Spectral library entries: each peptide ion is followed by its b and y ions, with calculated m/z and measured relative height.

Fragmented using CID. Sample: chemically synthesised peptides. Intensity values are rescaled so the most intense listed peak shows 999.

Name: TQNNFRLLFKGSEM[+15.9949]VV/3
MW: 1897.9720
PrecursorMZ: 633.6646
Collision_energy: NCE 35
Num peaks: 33
217.155 21 y(2)
230.114 19 b(2)
344.156 4 b(3)
364.190 9 y(3)
381.188 37 b(6)(2+)
383.194 3 y(7)(2+)
437.730 12 b(7)(2+)
458.199 18 b(4)
493.233 6 y(4)
494.272 46 b(8)(2+)
513.270 6 y(9)(2+)
567.806 42 b(9)(2+)
605.268 35 b(5)
637.286 1 y(6)
660.365 3 b(11)(2+)
703.881 9 b(12)(2+)
721.397 23 y(12)(2+)
761.369 8 b(6)
765.381 15 y(7)
768.402 59 b(13)(2+)
778.419 24 y(13)(2+)
835.440 256 y(14)(2+)
841.920 912 b(14)(2+)
874.453 13 b(7)
891.454 999 b(15)(2+)
899.469 49 y(15)(2+)
912.450 49 y(8)
987.537 30 b(8)
1025.534 7 y(9)
1134.605 28 b(9)
1138.618 4 y(10)
1262.700 1 b(10)
1535.797 1 b(13)

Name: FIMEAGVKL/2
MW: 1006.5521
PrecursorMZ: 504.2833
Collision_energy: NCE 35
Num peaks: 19
244.166 3 y(5)(2+)
260.197 164 y(2)
261.160 300 b(2)
308.687 1 y(6)(2+)
359.265 11 y(3)
374.207 34 y(7)(2+)
392.200 35 b(3)
416.287 78 y(4)
430.749 7 y(8)(2+)
438.736 165 b(8)(2+)
487.324 92 y(5)
521.243 44 b(4)
592.280 42 b(5)
616.366 147 y(6)
649.301 24 b(6)
747.407 999 y(7)
748.370 689 b(7)
860.491 18 y(8)
876.465 139 b(8)

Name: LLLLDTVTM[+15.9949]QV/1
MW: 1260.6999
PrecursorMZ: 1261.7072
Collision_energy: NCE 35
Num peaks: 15
393.180 23 y(3)
453.344 6 b(4)
494.228 165 y(4)
568.370 81 b(5)
593.296 80 y(5)
669.418 86 b(6)
694.344 160 y(6)
768.487 461 b(7)
809.371 145 y(7)
869.534 186 b(8)
922.455 113 y(8)
1016.570 413 b(9)
1035.539 218 y(9)
1144.628 999 b(10)
1148.623 14 y(10)

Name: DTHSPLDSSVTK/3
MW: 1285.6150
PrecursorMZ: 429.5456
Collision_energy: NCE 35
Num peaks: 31
147.113 61 y(1)
174.118 7 y(3)(2+)
177.574 3 b(3)(2+)
217.082 31 b(2)
221.090 4 b(4)(2+)
248.160 51 y(2)
261.150 101 y(5)(2+)
269.616 44 b(5)(2+)
318.664 113 y(6)(2+)
326.158 324 b(6)(2+)
347.229 136 y(3)
354.141 31 b(3)
375.206 109 y(7)(2+)
383.672 397 b(7)(2+)
423.732 999 y(8)(2+)
434.261 80 y(4)
441.173 22 b(4)
467.248 22 y(9)(2+)
470.704 60 b(9)(2+)
520.238 80 b(10)(2+)
521.293 387 y(5)
538.226 84 b(5)
570.762 90 b(11)(2+)
586.301 117 y(11)(2+)
636.320 589 y(6)
651.310 101 b(6)
749.404 5 y(7)
766.337 49 b(7)
846.457 2 y(8)
853.369 4 b(8)
940.401 2 b(9)

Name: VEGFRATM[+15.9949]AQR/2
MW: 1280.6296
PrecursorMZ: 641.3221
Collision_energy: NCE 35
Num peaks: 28
229.118 26 b(2)
286.140 32 b(3)
295.158 15 b(5)(2+)
303.178 11 y(2)
330.677 7 b(6)(2+)
347.171 1 y(6)(2+)
374.215 32 y(3)
381.201 11 b(7)(2+)
425.222 14 y(7)(2+)
433.208 21 b(4)
490.237 21 b(9)(2+)
498.756 40 y(8)(2+)
521.250 28 y(4)
527.267 999 y(9)(2+)
554.266 35 b(10)(2+)
589.309 92 b(5)
591.788 84 y(10)(2+)
622.298 59 y(5)
660.346 22 b(6)
693.335 58 y(6)
761.394 21 b(7)
849.436 10 y(7)
908.429 46 b(8)
979.467 35 b(9)
996.504 11 y(8)
1053.526 12 y(9)
1107.525 90 b(10)
1182.568 3 y(10)

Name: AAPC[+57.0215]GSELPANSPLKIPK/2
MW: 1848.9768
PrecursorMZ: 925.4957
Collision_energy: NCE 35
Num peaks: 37
357.250 25 y(3)
400.165 2 b(4)
457.186 14 b(5)
484.300 4 y(9)(2+)
485.345 23 y(4)
544.218 13 b(6)
589.369 10 y(11)(2+)
598.429 13 y(5)
673.261 33 b(7)
695.481 37 y(6)
697.406 29 y(13)(2+)
725.917 32 y(14)(2+)
747.375 10 b(15)(2+)
782.513 42 y(7)
786.345 115 b(8)
803.917 52 b(16)(2+)
805.932 34 y(15)(2+)
852.443 16 b(17)(2+)
854.459 999 y(16)(2+)
883.398 36 b(9)
896.556 52 y(8)
954.435 7 b(10)
967.594 16 y(9)
1064.646 399 y(10)
1068.478 13 b(11)
1155.510 16 b(12)
1177.730 101 y(11)
1252.563 2 b(13)
1306.773 16 y(12)
1365.647 11 b(14)
1393.805 21 y(13)
1450.826 24 y(14)
1493.742 37 b(15)
1606.826 132 b(16)
1610.857 11 y(15)
1703.879 4 b(17)
1707.910 5 y(16)

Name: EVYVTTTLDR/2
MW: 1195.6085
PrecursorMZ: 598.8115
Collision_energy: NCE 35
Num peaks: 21
175.119 11 y(1)
229.118 56 b(2)
290.146 91 y(2)
303.166 4 y(5)(2+)
392.182 76 b(3)
403.224 122 y(7)(2+)
403.230 122 y(3)
484.756 183 y(8)(2+)
491.250 125 b(4)
504.278 230 y(4)
534.290 21 y(9)(2+)
592.298 15 b(5)
605.325 278 y(5)
693.345 32 b(6)
706.373 999 y(6)
794.393 18 b(7)
805.441 206 y(7)
907.477 18 b(8)
968.505 284 y(8)
1022.504 21 b(9)
1067.573 11 y(9)

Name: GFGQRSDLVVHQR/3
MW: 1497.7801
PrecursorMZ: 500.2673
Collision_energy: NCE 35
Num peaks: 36
175.119 31 y(1)
205.097 38 b(2)
220.622 163 y(3)(2+)
262.119 8 b(3)
270.156 208 y(4)(2+)
273.643 6 b(5)(2+)
303.178 182 y(2)
317.159 4 b(6)(2+)
319.690 107 y(5)(2+)
374.672 17 b(7)(2+)
376.232 390 y(6)(2+)
390.177 7 b(4)
431.214 95 b(8)(2+)
433.746 13 y(7)(2+)
440.236 686 y(3)
477.262 19 y(8)(2+)
480.749 90 b(9)(2+)
530.283 41 b(10)(2+)
539.305 874 y(4)
546.278 34 b(5)
555.312 33 y(9)(2+)
598.812 158 b(11)(2+)
619.342 58 y(10)(2+)
633.310 13 b(6)
638.373 188 y(5)
647.852 999 y(11)(2+)
662.841 60 b(12)(2+)
721.387 7 y(12)(2+)
748.337 294 b(7)
751.457 30 y(6)
861.421 281 b(8)
866.484 3 y(7)
953.516 3 y(8)
960.490 245 b(9)
1059.558 71 b(10)
1196.617 1 b(11)